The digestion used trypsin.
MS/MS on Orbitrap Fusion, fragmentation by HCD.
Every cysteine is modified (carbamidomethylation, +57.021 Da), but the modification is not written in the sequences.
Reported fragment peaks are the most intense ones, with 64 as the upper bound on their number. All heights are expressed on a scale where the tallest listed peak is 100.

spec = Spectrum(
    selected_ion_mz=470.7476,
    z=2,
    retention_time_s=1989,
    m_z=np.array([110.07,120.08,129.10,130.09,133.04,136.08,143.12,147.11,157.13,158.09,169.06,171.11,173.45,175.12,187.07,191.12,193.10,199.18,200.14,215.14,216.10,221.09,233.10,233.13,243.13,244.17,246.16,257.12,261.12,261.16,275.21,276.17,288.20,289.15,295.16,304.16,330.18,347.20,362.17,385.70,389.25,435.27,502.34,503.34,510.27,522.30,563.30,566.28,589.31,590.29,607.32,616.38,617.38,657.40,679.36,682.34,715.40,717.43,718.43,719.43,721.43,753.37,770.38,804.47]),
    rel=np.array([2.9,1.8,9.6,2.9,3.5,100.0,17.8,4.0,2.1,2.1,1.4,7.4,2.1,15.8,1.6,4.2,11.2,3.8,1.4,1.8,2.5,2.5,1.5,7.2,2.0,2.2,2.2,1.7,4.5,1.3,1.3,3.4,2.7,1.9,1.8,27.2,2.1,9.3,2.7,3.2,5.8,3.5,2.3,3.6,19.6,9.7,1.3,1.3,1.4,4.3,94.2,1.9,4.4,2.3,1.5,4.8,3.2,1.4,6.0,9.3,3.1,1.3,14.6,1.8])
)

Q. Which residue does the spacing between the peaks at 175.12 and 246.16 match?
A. Here the gap is 71.04, a match for alanine (A) with its residue mass of 71.04.

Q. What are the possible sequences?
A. GLYPYTAR, 99%

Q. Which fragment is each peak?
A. Y immonium 136.08, a2 143.12, y1-17 158.09, b2 171.11, y1 175.12, internal-YP-28 233.13, y2 246.16, internal-YP 261.12, y5-18^2 295.16, y5^2 304.16, y3-17 330.18, y3 347.20, internal-PYT 362.17, y6^2 385.70, y4 510.27, y5-18 589.31, y5-17 590.29, y5 607.32, y6 770.38

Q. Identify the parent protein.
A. Ribonucleoside triphosphate reductase (CFH80_03335, A0A2D3W9Z2, Sulfurospirillum cavolei), residues 285 to 292 (not unique: other genes encoding it, 1).